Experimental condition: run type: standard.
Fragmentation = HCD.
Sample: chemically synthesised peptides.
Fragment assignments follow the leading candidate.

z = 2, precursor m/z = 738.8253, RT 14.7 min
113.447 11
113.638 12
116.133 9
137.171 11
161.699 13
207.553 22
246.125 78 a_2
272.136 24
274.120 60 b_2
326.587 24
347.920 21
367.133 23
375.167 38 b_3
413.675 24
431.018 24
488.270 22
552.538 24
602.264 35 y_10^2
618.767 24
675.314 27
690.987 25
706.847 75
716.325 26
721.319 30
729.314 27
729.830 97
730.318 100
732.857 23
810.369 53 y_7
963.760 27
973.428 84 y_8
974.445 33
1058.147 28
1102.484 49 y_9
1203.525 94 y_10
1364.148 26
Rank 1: C(+57.02)LTEYSSNKC(+57.02)SK
Confidence in the match: fairly high, 90%
Monoisotopic mass: 1475.6385 Da